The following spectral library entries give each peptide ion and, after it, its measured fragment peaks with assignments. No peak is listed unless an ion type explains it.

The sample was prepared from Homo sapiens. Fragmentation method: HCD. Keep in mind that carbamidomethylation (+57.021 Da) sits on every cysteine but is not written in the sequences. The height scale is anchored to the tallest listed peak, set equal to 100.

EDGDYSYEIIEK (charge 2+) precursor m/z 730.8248
102.055,17.7 <a1>
129.102,20.3 <y1-H2O>
130.086,13.6 <y1-NH3>
136.075,100.0 <Y immonium>
147.112,28.6 <y1>
173.055,8.8 <internal DG>
199.180,4.4 <internal II-CO>
215.138,6.6 <internal EI-CO>
217.082,14.9 <a2>
223.107,14.3 <internal YS-CO>
227.066,46.5 <b2-H2O>
227.174,5.0 <internal II>
233.091,4.6 <internal YS-H2O>
243.133,12.6 <internal EI>
245.075,11.8 <b2>
251.101,23.3 <internal YS>
258.144,30.8 <y2-H2O>
265.117,4.3 <internal YE-CO>
276.154,31.2 <y2>
284.087,15.9 <b3-H2O>
288.082,7.8 <internal DGD>
293.112,19.6 <internal YE>
356.217,4.3 <internal EII>
362.134,4.0 <internal SYE-H2O>
380.144,32.1 <internal SYE>
389.238,41.5 <y3>
399.113,36.4 <b4-H2O>
406.196,11.6 <internal YEI>
417.124,4.3 <b4>
493.228,18.2 <internal SYEI>
502.322,19.8 <y4>
543.205,6.8 <internal YSYE>
562.178,5.4 <b5-H2O>
613.353,4.2 <y5-H2O>
631.364,15.2 <y5>
649.209,5.6 <b6-H2O>
794.424,24.3 <y6>
881.459,39.8 <y7>
1044.521,16.6 <y8>
1216.559,6.4 <y10>
Match confidence: almost certain, 99%

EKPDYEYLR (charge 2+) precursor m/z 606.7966
129.112,1.7 <R immonium>
175.119,4.1 <y1>
185.092,1.7 <internal PD-CO>
213.086,5.1 <internal PD>
240.134,41.0 <b2-H2O>
376.149,1.6 <internal PDY>
451.265,4.5 <y3>
478.229,27.7 <y7++>
505.191,2.1 <internal PDYE>
542.276,3.6 <y8++>
580.309,5.8 <y4>
597.794,13.6 <p-H2O++>
668.251,1.3 <internal PDYEY>
743.369,27.3 <y5>
858.397,12.4 <y6>
955.451,100.0 <y7>
Match confidence: almost certain, 99%